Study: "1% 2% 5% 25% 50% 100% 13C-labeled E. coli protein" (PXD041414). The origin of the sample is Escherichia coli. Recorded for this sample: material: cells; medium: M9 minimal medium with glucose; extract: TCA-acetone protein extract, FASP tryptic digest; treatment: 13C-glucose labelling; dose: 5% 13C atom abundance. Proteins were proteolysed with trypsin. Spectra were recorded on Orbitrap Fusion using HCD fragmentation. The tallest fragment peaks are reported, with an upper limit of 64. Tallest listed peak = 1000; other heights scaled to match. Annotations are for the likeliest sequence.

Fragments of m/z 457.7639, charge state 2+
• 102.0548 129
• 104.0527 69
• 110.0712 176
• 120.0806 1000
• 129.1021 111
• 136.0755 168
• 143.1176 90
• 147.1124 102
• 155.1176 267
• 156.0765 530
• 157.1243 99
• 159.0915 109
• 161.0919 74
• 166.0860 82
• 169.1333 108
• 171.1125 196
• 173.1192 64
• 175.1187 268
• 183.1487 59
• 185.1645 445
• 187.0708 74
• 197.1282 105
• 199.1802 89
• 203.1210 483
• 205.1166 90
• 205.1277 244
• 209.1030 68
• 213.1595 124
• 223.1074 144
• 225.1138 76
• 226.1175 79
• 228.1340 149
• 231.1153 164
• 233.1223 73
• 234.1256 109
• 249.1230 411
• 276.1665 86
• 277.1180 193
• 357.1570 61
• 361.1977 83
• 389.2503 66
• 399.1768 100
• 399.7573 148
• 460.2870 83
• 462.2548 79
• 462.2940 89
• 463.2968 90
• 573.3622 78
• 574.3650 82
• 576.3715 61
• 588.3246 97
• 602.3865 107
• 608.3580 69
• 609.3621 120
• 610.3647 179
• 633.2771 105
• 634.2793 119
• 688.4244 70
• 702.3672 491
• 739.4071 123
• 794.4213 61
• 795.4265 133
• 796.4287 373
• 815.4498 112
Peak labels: y5 = 702.37, a2 = 185.16, y1 = 175.12, b2 = 213.16, y6 = 815.45, imm W = 159.09, y4 = 588.32, y2 = 361.20
Candidate sequences:
* VLNNIWR - likely
Precursor neutral mass: 913.513 Da